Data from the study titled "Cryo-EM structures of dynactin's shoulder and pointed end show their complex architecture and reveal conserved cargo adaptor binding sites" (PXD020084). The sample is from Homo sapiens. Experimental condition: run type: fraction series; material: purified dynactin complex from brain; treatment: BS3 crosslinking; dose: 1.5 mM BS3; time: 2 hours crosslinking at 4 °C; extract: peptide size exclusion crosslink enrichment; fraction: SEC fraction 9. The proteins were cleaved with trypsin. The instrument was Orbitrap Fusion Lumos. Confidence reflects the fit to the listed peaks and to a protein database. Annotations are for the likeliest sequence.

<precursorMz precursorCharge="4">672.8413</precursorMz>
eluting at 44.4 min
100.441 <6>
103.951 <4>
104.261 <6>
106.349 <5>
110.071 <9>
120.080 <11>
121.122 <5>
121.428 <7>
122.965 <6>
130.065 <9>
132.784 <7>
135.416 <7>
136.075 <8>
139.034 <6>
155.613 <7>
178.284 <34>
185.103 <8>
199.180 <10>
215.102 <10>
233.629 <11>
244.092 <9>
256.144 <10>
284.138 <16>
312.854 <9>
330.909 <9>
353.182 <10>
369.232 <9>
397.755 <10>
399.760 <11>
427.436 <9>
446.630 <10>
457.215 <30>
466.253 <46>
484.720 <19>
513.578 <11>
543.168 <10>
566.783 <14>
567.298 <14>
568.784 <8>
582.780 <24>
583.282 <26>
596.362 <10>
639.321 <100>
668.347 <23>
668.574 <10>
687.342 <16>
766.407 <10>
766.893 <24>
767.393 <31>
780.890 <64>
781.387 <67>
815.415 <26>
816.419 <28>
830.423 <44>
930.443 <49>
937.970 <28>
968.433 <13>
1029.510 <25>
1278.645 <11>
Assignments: 110.071 -> imm. H, 120.080 -> imm. F, 136.075 -> imm. Y, 185.103 -> y3++, 215.102 -> int(VD), 233.629 -> y4++, 256.144 -> int(PW-CO), 284.138 -> int(PW), 457.215 -> b4+, 466.253 -> y4+, 484.720 -> b8++, 567.298 -> y5+, 582.780 -> b10++, 583.282 -> b10++ isotope, 639.321 -> b11++, 668.347 -> y6+, 780.890 -> b13++, 781.387 -> b13++ isotope, 815.415 -> y7+, 830.423 -> b14++, 930.443 -> y8+, 968.433 -> b8+, 1029.510 -> y9+
Proposed peptides:
  RQGDPNYHPVLPWVVDFTTPHGR | 99%
Chemical formula: C123H178N36O33 | Precursor mass error: +0.1 ppm | Matched intensity: 61% | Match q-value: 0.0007 | Protein: WD repeat-containing protein 81 (WDR81, Q562E7) | Species: Homo sapiens